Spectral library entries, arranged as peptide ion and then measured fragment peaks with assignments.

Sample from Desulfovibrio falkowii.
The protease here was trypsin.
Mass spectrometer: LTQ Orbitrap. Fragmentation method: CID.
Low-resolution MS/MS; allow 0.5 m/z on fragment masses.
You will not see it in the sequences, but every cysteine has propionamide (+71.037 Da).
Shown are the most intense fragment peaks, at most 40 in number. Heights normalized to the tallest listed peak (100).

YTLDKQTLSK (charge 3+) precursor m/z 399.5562
Mz=136.01 y=23.2 assignment=immonium Y
Mz=191.99 y=14.7
Mz=204.73 y=8.3
Mz=237.01 y=23.4
Mz=254.69 y=22.7
Mz=264.93 y=62.5 assignment=b(2)
Mz=272.22 y=15.7
Mz=294.63 y=12.5
Mz=338.24 y=9.7
Mz=352.73 y=10.9 assignment=y(6)++
Mz=358.86 y=9.1
Mz=360.60 y=8.4
Mz=363.12 y=9.1
Mz=367.00 y=10.2
Mz=370.85 y=14.3
Mz=380.84 y=22.0
Mz=381.88 y=14.4
Mz=383.13 y=14.6
Mz=387.84 y=66.0
Mz=390.16 y=39.2
Mz=390.79 y=12.8
Mz=392.51 y=8.1
Mz=393.33 y=9.1
Mz=410.48 y=15.5 assignment=y(7)++
Mz=441.87 y=10.7
Mz=457.83 y=35.0
Mz=463.12 y=31.6
Mz=466.66 y=100.0 assignment=y(8)++
Mz=467.45 y=38.7
Mz=488.62 y=8.0
Mz=507.42 y=15.3
Mz=508.07 y=19.6
Mz=509.00 y=15.6
Mz=512.95 y=10.8
Mz=517.43 y=86.3 assignment=y(9)++
Mz=519.74 y=12.9
Mz=522.42 y=45.5
Mz=565.34 y=14.3
Mz=576.30 y=11.6 assignment=y(5)
Mz=666.18 y=26.3
ID confidence: firm

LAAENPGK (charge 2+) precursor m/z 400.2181
Mz=156.83 y=7.2
Mz=184.86 y=20.2 assignment=b(2)
Mz=208.24 y=1.7
Mz=236.04 y=2.1
Mz=254.11 y=1.8
Mz=255.84 y=2.9
Mz=268.56 y=1.4
Mz=298.80 y=1.3
Mz=301.26 y=1.6
Mz=307.82 y=2.1
Mz=311.36 y=1.9
Mz=319.56 y=1.2
Mz=328.46 y=2.5
Mz=336.23 y=1.5
Mz=342.73 y=1.5
Mz=368.63 y=1.4
Mz=370.91 y=1.3
Mz=371.80 y=1.2
Mz=374.07 y=1.3
Mz=377.97 y=1.5
Mz=381.18 y=1.8
Mz=382.05 y=3.2
Mz=383.33 y=3.9
Mz=385.00 y=22.2 assignment=b(4)
Mz=387.07 y=1.2
Mz=391.09 y=12.1 assignment=parent-H2O++
Mz=391.77 y=9.3
Mz=403.07 y=3.6
Mz=415.15 y=4.4 assignment=y(4)
Mz=471.36 y=2.6
Mz=485.44 y=1.3
Mz=526.75 y=1.2
Mz=542.35 y=1.2
Mz=544.40 y=11.8 assignment=y(5)
Mz=615.09 y=100.0 assignment=y(6)
Mz=615.71 y=3.4
Mz=616.32 y=5.6
Mz=629.47 y=1.3
Mz=686.24 y=18.0 assignment=y(7)
Mz=687.04 y=4.0
ID confidence: firm

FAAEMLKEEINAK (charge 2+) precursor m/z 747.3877
Mz=234.18 y=12.9
Mz=257.17 y=15.7
Mz=470.28 y=18.3
Mz=470.92 y=27.0
Mz=570.26 y=26.7
Mz=574.39 y=17.9 assignment=y(5)
Mz=602.66 y=30.8 assignment=y(10)++
Mz=620.46 y=16.1
Mz=636.07 y=21.7
Mz=638.55 y=24.1 assignment=y(11)++
Mz=649.46 y=53.0
Mz=650.51 y=17.8
Mz=673.94 y=52.6 assignment=y(12)++
Mz=689.67 y=36.9
Mz=701.40 y=35.9
Mz=703.33 y=58.2 assignment=y(6)
Mz=712.51 y=13.9
Mz=720.47 y=23.9
Mz=728.73 y=41.2
Mz=730.07 y=28.6
Mz=733.40 y=39.5
Mz=738.50 y=100.0 assignment=parent-H2O++
Mz=739.58 y=16.0
Mz=764.31 y=35.0
Mz=765.67 y=18.8
Mz=766.78 y=17.7
Mz=775.24 y=25.3
Mz=796.27 y=26.8
Mz=797.77 y=56.7
Mz=831.47 y=57.8 assignment=y(7)
Mz=842.05 y=15.6
Mz=920.48 y=25.9 assignment=b(8)
Mz=944.53 y=15.6 assignment=y(8)
Mz=971.58 y=12.8
Mz=1049.59 y=18.8 assignment=b(9)
Mz=1051.90 y=20.7
Mz=1057.65 y=26.3 assignment=y(9)-H2O
Mz=1163.38 y=13.1
Mz=1257.41 y=14.4
Mz=1365.85 y=16.2
ID confidence: firm